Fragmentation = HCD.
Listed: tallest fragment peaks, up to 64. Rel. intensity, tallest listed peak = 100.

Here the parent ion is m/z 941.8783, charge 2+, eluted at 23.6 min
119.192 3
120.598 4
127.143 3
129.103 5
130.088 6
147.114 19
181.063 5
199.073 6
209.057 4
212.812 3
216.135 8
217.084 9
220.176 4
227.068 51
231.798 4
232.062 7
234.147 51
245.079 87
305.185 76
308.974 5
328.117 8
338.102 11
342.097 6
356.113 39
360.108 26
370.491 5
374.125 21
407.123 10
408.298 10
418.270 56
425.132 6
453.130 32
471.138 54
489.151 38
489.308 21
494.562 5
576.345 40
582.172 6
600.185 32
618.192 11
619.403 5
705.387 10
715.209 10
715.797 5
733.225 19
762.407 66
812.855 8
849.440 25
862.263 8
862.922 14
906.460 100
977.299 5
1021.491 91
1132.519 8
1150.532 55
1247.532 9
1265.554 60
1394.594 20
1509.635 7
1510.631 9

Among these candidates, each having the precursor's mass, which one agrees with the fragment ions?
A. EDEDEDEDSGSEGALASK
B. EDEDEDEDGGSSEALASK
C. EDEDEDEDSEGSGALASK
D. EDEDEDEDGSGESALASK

Choice D (EDEDEDEDGSGESALASK).

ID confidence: almost certain, 99%
Assignments: y1 at 147.114, y2 at 234.147, y3 at 305.185, y4 at 418.270, y5 at 489.308, y6 at 576.345, y7 at 705.387, y8 at 762.407, y9 at 849.440, y10 at 906.460, y11 at 1021.491, y12 at 1150.532, y13 at 1265.554, y14 at 1394.594, y15 at 1509.635, b2 at 245.079, b3 at 374.125, b4 at 489.151, b5 at 618.192, b6 at 733.225, b7 at 862.263, b8 at 977.299, y1-H2O at 129.103, y1-NH3 at 130.088, y2-H2O at 216.135, y12-H2O at 1132.519, b2-H2O at 227.068, b3-H2O at 356.113, b4-H2O at 471.138, b5-H2O at 600.185, b6-H2O at 715.209, a2 at 217.084, DED-H2O internal at 342.097, DED internal at 360.108, y15 isotope at 1510.631